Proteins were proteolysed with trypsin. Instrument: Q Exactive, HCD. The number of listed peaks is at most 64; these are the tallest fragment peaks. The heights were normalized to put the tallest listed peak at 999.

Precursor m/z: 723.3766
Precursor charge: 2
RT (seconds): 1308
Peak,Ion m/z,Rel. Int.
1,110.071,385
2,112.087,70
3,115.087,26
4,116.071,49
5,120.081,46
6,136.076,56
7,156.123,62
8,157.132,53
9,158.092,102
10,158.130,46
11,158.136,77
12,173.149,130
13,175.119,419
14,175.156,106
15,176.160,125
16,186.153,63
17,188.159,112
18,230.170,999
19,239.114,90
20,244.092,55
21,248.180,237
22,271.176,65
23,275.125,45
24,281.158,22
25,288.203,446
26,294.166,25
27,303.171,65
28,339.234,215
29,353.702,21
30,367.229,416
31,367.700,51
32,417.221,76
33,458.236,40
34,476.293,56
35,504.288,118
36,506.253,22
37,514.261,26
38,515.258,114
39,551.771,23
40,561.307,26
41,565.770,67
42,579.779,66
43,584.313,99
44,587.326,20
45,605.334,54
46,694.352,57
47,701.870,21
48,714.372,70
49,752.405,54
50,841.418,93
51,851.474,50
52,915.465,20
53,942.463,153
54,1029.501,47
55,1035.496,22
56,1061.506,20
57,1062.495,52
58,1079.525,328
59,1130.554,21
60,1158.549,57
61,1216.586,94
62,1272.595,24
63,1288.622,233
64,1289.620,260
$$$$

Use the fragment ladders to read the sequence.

The neutral mass of the precursor (m/z 723.3766, 2+) is 1444.739 Da.

Reading the y ions from the C-terminus, with water plus a proton (19.018) as the start:
y1 175.119: +156.101 = R
y2 288.203: +113.084 = L/I
y? 694.352: +406.149 = a gap, left open
y? 841.418: +147.066 = F
y? 942.463: +101.045 = T
y? 1079.525: +137.062 = H
Remaining mass between the last y ion and MH+: 366.22 = H with the terminal +229.16

b fragments, read from the N-terminus, starting with one proton (1.007):
b1 367.229: +366.222 = H with the terminal +229.16
b2 504.288: +137.059 = H
b3 605.334: +101.046 = T
b4 752.405: +147.071 = F
b5 915.465: +163.060 = Y
b6 1029.501: +114.036 = N
b7 1158.549: +129.048 = E
From the end of the b ladder to the whole peptide (MH+, less water): 269.19 = possibly L/I + R (order not shown)

Matched to (tmt)-HHTFYNELR, 1444.741 Da calc. The masses do not tell L from I, so that choice is not read from the ladders.

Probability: 0.99
Annotation:
Imm-H: 110.07
Imm-R-NH3: 112.09
Imm-F: 120.08
Imm-Y: 136.08
y1-NH3+: 158.09
y1+: 175.12
whole tag: 230.17
HT internal: 239.11
NE internal: 244.09
y2-NH3+: 271.18
y2+: 288.20
a1+: 339.23
b1+: 367.23
b4-H2O++: 367.70
b5++: 458.24
a2+: 476.29
b2+: 504.29
b6-H2O++: 506.25
y4-NH3+: 514.26
b6++: 515.26
b7++: 579.78
b3-H2O+: 587.33
b3+: 605.33
y5+: 694.35
precursor-H2O++: 714.37
b4+: 752.41
y6+: 841.42
b5+: 915.47
y7+: 942.46
b6+: 1029.50
y8-H2O+: 1061.51
y8-NH3+: 1062.50
y8+: 1079.53
a7+: 1130.55
b7+: 1158.55